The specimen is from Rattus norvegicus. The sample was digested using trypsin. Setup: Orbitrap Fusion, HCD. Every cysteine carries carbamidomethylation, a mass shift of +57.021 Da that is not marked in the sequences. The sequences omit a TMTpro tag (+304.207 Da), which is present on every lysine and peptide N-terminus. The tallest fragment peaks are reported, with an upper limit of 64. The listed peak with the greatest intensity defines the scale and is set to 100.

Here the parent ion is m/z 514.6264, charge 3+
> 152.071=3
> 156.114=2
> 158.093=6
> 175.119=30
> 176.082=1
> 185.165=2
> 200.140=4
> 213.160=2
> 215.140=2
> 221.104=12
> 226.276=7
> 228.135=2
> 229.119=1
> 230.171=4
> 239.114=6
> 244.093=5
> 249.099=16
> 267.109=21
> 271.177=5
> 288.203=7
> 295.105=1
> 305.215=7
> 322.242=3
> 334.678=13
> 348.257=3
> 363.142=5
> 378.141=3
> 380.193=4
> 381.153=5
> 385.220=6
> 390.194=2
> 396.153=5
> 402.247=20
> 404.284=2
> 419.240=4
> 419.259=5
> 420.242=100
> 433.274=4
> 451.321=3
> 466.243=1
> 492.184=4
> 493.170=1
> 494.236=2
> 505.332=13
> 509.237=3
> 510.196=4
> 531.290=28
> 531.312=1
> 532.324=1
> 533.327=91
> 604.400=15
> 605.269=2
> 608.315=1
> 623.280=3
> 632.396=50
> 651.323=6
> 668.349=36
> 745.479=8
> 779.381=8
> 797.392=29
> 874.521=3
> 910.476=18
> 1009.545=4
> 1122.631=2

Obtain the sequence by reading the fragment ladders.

Since the precursor at m/z 514.6264 has charge 3+, its neutral mass is 1540.857 Da.

In the y series, reading runs from the C-terminus and begins at water plus a proton (19.018):
y1 175.119: +156.101 = R
y2 288.203: +113.084 = L/I
y3 402.247: +114.044 = N
y4 531.290: +129.043 = E
y5 668.349: +137.059 = H
y6 797.392: +129.043 = E
y7 910.476: +113.084 = L/I
y8 1009.545: +99.069 = V
y9 1122.631: +113.086 = L/I
Step from the final y ion to the whole peptide (MH+): 419.23 = D with the terminal +304.21

With a proton (1.007) as the starting point, the b ladder from the N-terminus reads:
b1 420.242: +419.235 = D with the terminal +304.21
b2 533.327: +113.085 = L/I
b3 632.396: +99.069 = V
b4 745.479: +113.083 = L/I
b5 874.521: +129.042 = E

Matched peptide: DLVIEHENLR. Calculated mass: 1540.853 Da. The steps do not tell L from I, so the letters chosen there are not shown by the ladders.

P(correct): 0.99
Assigned peaks: y1-NH3 at 158.093, y1 at 175.119, LV-CO internal at 185.165, NL-CO internal at 200.140, LV internal at 213.160, NL internal at 228.135, EH-CO internal at 239.114, EN internal at 244.093, EH-H2O internal at 249.099, EH internal at 267.109, y2-NH3 at 271.177, y2 at 288.203, intact tag at 305.215, y5(2+) at 334.678, HEN-H2O internal at 363.142, EHE-H2O internal at 378.141, IEH internal at 380.193, HEN internal at 381.153, y3-NH3 at 385.220, y6-H2O(2+) at 390.194, EHE internal at 396.153, y3 at 402.247, b1 at 420.242, HENL internal at 494.236, a2 at 505.332, IEHE internal at 509.237, EHEN internal at 510.196, y4 at 531.290, b2 at 533.327, a3 at 604.400, b3 at 632.396, y5-NH3 at 651.323, y5 at 668.349, b4 at 745.479, y6-H2O at 779.381, y6 at 797.392, b5 at 874.521, y7 at 910.476, y8 at 1009.545, y9 at 1122.631